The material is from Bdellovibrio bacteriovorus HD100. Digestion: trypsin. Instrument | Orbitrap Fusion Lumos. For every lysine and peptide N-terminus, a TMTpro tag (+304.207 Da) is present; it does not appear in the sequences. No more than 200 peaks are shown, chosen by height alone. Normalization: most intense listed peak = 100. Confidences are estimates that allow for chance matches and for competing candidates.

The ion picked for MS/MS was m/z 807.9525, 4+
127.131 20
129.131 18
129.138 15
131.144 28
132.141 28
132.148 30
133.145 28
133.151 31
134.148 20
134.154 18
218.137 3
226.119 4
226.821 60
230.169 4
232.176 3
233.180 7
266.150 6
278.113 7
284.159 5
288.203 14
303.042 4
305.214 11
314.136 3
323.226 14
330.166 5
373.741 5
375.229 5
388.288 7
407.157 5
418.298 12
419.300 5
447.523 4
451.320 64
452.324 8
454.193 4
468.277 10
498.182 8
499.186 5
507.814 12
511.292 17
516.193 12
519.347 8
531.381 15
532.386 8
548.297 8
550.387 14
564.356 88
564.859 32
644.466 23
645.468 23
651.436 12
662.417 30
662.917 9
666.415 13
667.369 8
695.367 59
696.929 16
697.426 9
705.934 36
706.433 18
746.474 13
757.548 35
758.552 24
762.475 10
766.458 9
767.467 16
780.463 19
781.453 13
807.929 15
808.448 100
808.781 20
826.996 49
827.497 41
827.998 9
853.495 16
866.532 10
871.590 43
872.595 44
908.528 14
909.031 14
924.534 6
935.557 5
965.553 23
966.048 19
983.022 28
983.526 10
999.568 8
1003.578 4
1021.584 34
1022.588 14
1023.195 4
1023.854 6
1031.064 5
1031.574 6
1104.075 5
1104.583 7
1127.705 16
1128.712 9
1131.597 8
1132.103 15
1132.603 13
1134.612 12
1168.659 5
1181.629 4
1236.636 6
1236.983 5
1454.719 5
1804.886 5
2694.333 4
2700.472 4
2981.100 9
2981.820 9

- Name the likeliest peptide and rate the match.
  1. KNYIPVSIEYNMFPASDTVK (99%)

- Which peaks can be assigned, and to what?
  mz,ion
127.131,reporter
129.131,reporter
129.138,reporter
131.144,reporter
132.141,reporter
132.148,reporter
133.145,reporter
133.151,reporter
134.148,reporter
134.154,reporter
266.150,PVS-H2O internal
278.113,NY internal
284.159,PVS internal
305.214,whole tag
330.166,SIE internal
407.157,EYN internal
451.320,y1+
452.324,y1+ M+1
507.814,b3++
511.292,y7++
550.387,y2+
564.356,b4++
564.859,b4++ M+1
651.436,y3+
662.417,b6++
662.917,b6++ M+1
696.929,b7-H2O++
697.426,b7-H2O++ M+1
705.934,b7++
706.433,b7++ M+1
762.475,b8++
766.458,y4+
826.996,b9++
827.497,b9++ M+1
827.998,b9++ M+2
853.495,y5+
908.528,b10++
909.031,b10++ M+1
924.534,y6+
965.553,b11++
966.048,b11++ M+1
1003.578,y7-H2O+
1021.584,y7+
1022.588,y7+ M+1
1031.064,b12++
1031.574,b12++ M+1
1127.705,b4+
1128.712,b4+ M+1
1168.659,y8+

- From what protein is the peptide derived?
  Uncharacterized protein (Bd1580, Q6MMP6), residues 270 to 289.

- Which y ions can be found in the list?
  y1, y2, y3, y4, y5, y6, y7 and y8.

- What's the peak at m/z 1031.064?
  The peak at m/z 1031.064 comes from b12++, that is, the first 12 residues (KNYIPVSIEYNM), charge 2+.